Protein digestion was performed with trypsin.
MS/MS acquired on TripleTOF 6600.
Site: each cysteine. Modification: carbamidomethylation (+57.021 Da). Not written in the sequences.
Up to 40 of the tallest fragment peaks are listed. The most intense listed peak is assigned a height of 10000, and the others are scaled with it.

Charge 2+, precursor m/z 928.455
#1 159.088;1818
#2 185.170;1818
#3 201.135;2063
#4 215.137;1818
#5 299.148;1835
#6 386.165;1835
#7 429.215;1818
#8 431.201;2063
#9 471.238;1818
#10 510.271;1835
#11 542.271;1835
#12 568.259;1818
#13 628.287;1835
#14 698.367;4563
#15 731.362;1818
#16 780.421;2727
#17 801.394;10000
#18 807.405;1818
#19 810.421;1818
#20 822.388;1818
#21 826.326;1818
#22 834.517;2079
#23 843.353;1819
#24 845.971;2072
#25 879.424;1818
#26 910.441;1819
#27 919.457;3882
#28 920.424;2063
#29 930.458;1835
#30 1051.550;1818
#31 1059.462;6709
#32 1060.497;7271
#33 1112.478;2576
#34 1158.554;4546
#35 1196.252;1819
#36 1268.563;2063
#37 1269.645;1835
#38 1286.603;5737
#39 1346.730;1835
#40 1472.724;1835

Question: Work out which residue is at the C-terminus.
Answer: The residue is arginine (R).

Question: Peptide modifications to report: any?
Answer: No, there is none to report.

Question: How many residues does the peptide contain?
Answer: Residues: 15.

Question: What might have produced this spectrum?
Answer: {"IVNGWQVEEPDDWLR": 0.99}

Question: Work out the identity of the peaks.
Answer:
ion	m/z
y6	801.394
y8	1059.462
y10	1286.603
b6	698.367
y9	1158.554
parent-H2O^2	919.457
b7-NH3	780.421
y10-H2O	1268.563
y7	930.458
y11	1472.724
a2	185.170
int. GWQV	471.238
y13^2	822.388

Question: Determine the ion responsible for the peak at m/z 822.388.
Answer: The peak at m/z 822.388 is assigned to y13^2, which represents the last 13 residues (NGWQVEEPDDWLR), charge 2+.

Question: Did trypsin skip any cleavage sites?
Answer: No.